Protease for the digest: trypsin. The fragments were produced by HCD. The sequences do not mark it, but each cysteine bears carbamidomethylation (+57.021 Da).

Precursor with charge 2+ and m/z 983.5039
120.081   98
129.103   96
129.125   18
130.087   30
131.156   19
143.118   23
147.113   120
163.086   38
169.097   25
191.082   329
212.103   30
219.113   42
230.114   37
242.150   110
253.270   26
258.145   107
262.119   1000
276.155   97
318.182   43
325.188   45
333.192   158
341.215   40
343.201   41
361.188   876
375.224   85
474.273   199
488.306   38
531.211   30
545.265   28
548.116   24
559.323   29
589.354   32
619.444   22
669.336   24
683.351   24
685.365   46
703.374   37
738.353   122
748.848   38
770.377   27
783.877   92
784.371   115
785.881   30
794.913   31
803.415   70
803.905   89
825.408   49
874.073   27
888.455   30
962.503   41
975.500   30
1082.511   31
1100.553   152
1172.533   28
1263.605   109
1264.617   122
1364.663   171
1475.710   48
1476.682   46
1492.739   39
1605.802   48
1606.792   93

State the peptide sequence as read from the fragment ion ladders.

From precursor m/z 983.5039 and charge 2+, the neutral mass comes to 1964.993 Da.

y series, read from the C-terminus, beginning at water plus a proton (19.018):
y1 147.113: +128.095 = K
y2 276.155: +129.042 = E
y3 375.224: +99.069 = V
y4 488.306: +113.082 = L/I
y5 589.354: +101.048 = T
y? 1100.553: +511.199 = a gap, left open
y? 1263.605: +163.052 = Y
y? 1364.663: +101.058 = T
y? 1492.739: +128.076 = Q
What is left from the last y ion to MH+: 473.26 = a gap, left open

Series: b; read from: N-terminus; start: a proton (1.007):
b1 191.082: +190.075 = F with the terminal +43.01
b2 262.119: +71.037 = A
b3 361.188: +99.069 = V
b4 474.273: +113.085 = L/I
b6 703.374: +229.101 = tentatively Q + T, order unknown

These singly charged ions give only part of the sequence: (carb)-FAVLQTY[511.199]TLVEK. L = Leu or Ile.

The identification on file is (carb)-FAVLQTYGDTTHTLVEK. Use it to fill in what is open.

GDTTH weighs 511.203, for the gap of 511.199.
Calculated mass 1964.984 Da; observed 1964.993 Da.

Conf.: confident
What each peak is: 147.113 y1 | 276.155 y2 | 375.224 y3 | 488.306 y4 | 589.354 y5 | 1100.553 y10 | 1263.605 y11 | 1364.663 y12 | 1492.739 y13 | 1605.802 y14 | 803.415 y14 2+ | 888.455 y16 2+ | 191.082 b1 | 262.119 b2 | 361.188 b3 | 474.273 b4 | 703.374 b6 | 129.103 y1-H2O | 130.087 y1-NH3 | 258.145 y2-H2O | 1475.710 y13-NH3 | 738.353 y13-NH3 2+ | 685.365 b6-H2O | 163.086 a1 | 333.192 a3 | 212.103 int QT-H2O | 230.114 int QT | 242.150 int LQ | 325.188 int LQT-H2O | 341.215 int VLQ | 343.201 int LQT | 120.081 imm(F) | 1264.617 y11 isotope